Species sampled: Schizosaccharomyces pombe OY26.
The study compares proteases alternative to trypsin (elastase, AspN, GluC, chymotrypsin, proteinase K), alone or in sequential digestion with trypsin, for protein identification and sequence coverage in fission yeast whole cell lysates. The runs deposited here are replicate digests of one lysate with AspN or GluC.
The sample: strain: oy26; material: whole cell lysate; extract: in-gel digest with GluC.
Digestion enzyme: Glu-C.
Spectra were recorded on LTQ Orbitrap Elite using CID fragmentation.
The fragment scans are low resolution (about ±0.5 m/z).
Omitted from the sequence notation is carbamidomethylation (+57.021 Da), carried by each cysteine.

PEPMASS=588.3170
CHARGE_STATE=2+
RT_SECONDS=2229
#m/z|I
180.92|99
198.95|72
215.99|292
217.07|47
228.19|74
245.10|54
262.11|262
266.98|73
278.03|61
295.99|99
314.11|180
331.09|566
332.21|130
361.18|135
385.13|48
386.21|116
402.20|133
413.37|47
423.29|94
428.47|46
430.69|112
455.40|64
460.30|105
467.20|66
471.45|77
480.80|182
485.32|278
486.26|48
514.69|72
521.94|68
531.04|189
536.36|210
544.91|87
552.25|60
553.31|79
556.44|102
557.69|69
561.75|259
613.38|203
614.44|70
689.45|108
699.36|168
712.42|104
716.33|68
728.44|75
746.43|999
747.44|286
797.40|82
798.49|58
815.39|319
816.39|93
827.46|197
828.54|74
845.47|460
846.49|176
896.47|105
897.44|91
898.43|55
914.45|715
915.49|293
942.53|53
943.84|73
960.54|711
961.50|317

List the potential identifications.
SQDVGTKVVKD
Conf.: near certain, 99%
Runners-up: none

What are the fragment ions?
| m/z | ion |
|---|---|
| 198.95 | b2-NH3 |
| 215.99 | b2 |
| 245.10 | y2-NH3 |
| 262.11 | y2 |
| 314.11 | b3-NH3 |
| 331.09 | b3 |
| 361.18 | y3 |
| 402.20 | a4 |
| 423.29 | y8++ |
| 460.30 | y4 |
| 480.80 | y9++ |
| 544.91 | y10++ |
| 689.45 | y6 |
| 699.36 | b7-NH3 |
| 716.33 | b7 |
| 728.44 | y7-H2O |
| 746.43 | y7 |
| 747.44 | y7 M+1 |
| 797.40 | b8-H2O |
| 815.39 | b8 |
| 816.39 | b8 M+1 |
| 827.46 | y8-H2O |
| 845.47 | y8 |
| 846.49 | y8 M+1 |
| 896.47 | b9-H2O |
| 914.45 | b9 |
| 915.49 | b9 M+1 |
| 942.53 | y9-H2O |
| 960.54 | y9 |
| 961.50 | y9 M+1 |

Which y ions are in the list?
y2, y3, y4, y6, y7, y8, y9 and y10.

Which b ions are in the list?
b2, b3, b7, b8 and b9.

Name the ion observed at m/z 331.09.
At m/z 331.09 the ion is b3, which denotes the first 3 residues (SQD), charge 1+.

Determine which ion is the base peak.
m/z 746.43 is identified as y7, representing the last 7 residues (GTKVVKD), charge 1+.